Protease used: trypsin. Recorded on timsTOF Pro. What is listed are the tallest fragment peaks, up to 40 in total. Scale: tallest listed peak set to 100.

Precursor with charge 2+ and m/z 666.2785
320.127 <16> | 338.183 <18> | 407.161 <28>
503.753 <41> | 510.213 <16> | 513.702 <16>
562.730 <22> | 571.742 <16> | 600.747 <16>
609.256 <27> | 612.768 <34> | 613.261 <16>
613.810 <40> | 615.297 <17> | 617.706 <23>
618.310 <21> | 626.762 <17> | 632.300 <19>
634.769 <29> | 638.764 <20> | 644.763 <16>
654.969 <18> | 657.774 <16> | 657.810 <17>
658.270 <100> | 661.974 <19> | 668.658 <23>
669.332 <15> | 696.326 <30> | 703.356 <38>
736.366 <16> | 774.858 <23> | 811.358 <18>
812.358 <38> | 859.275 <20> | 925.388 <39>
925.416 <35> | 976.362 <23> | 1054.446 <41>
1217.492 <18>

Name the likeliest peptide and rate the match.
NYQ[Deamidated]NDGDSVYR (secure, 98%)

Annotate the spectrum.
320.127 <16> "?" | 338.183 <18> "y2" | 407.161 <28> "b3"
503.753 <41> "?" | 510.213 <16> "?" | 513.702 <16> "?"
562.730 <22> "?" | 571.742 <16> "?" | 600.747 <16> "y10-NH3 2+"
609.256 <27> "y10 2+" | 612.768 <34> "?" | 613.261 <16> "?"
613.810 <40> "?" | 615.297 <17> "?" | 617.706 <23> "?"
618.310 <21> "?" | 626.762 <17> "?" | 632.300 <19> "?"
634.769 <29> "?" | 638.764 <20> "?" | 644.763 <16> "?"
654.969 <18> "?" | 657.774 <16> "p-NH3 2+" | 657.810 <17> "?"
658.270 <100> "?" | 661.974 <19> "?" | 668.658 <23> "?"
669.332 <15> "?" | 696.326 <30> "y6" | 703.356 <38> "?"
736.366 <16> "?" | 774.858 <23> "?" | 811.358 <18> "y7"
812.358 <38> "?" | 859.275 <20> "?" | 925.388 <39> "y8"
925.416 <35> "?" | 976.362 <23> "b9-H2O" | 1054.446 <41> "y9"
1217.492 <18> "y10"

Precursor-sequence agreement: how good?
The theoretical m/z is 666.2786, which gives an error of -0.1 ppm.